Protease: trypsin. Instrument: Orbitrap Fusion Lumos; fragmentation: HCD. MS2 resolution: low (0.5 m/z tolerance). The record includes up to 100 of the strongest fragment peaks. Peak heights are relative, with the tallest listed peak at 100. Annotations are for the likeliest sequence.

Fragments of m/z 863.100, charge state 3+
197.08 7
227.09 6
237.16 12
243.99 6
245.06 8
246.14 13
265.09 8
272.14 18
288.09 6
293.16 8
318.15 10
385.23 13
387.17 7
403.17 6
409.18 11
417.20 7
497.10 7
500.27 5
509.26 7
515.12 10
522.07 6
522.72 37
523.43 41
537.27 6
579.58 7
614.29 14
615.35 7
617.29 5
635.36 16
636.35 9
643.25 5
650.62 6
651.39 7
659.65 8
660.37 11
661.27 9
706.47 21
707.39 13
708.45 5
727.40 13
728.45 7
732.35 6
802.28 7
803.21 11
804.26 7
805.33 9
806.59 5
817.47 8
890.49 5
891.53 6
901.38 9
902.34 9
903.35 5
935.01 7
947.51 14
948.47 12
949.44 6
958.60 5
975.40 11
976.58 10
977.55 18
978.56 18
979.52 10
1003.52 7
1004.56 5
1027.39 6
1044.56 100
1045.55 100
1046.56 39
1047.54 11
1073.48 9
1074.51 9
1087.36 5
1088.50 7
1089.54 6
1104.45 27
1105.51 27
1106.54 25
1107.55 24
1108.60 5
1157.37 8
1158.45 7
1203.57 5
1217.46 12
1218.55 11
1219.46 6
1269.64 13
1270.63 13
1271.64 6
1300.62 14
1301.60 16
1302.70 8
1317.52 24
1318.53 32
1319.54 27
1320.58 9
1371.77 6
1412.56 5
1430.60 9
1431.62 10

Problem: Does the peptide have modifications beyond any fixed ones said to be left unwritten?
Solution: Yes. Modification(s): cyclisation to pyroglutamate on the N-terminus.

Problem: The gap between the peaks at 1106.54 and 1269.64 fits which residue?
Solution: A gap of 163.10 fits tyrosine (Y), residue mass 163.06.

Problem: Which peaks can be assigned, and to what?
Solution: 197.08 a2, 246.14 y2, 318.15 y5²⁺, 409.18 y3, 537.27 b5-H2O, 635.36 y5, 706.47 y6, 732.35 b12-H2O²⁺, 975.40 b8, 977.55 y9, 1087.36 b9-NH3, 1088.50 y10-H2O, 1104.45 b9, 1106.54 y10, 1217.46 b10, 1218.55 b10 isotope, 1269.64 y11, 1300.62 b11-H2O, 1301.60 b11-NH3, 1302.70 b11-NH3 isotope, 1318.53 b11, 1319.54 b11 isotope

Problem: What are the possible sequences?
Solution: [Gln->pyro-Glu]-QLENSEKYEITYEDGVAILYVK
Confidence: 0.99
Lower-ranked matches: -

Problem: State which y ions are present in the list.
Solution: y2, y3, y5, y6, y9, y10 and y11.

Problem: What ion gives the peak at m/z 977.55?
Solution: The ion y9 gives the peak at m/z 977.55; it corresponds to the last 9 residues (DGVAILYVK), charge 1+.

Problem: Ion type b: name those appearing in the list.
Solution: b8, b9, b10 and b11.

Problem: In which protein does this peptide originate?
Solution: Titin (TTN, Q8WZ42), residues 32535 to 32556.